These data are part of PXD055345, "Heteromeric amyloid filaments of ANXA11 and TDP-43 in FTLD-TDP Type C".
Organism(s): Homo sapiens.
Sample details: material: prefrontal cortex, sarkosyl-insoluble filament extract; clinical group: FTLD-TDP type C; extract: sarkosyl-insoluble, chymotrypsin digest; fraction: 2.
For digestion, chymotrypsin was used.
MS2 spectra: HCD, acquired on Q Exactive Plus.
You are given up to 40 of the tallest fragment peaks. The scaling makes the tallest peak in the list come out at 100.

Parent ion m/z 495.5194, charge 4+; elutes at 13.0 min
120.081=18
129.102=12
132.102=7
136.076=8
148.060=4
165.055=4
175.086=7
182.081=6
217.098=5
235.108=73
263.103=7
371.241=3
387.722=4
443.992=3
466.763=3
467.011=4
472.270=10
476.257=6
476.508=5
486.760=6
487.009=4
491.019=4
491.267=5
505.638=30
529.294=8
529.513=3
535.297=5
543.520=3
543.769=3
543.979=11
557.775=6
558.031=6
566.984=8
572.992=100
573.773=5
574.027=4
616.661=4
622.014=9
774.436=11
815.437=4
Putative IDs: {"DFSDAREKKKPKKDSSL": "highly likely"}
Mods: none
Error: +0.1 ppm
Explained intensity: 68%
Bond coverage: 6 of 16
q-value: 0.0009
Taxon: Homo sapiens
Neutral mass: 1978.048 Da
Assigned peaks:
| m/z | ion |
|---|---|
| 132.102 | y1 |
| 774.436 | y7 |
| 387.722 | y7²⁺ |
| 505.638 | y13³⁺ |
| 543.979 | y14³⁺ |
| 572.992 | y15³⁺ |
| 622.014 | y16³⁺ |
| 466.763 | y16⁴⁺ |
| 263.103 | b2 |
| 616.661 | b16³⁺ |
| 235.108 | a2 |
| 491.019 | prec-H2O⁴⁺ |
| 491.267 | prec-NH3⁴⁺ |
| 120.081 | F immonium |
| 467.011 | y16⁴⁺ iso1 |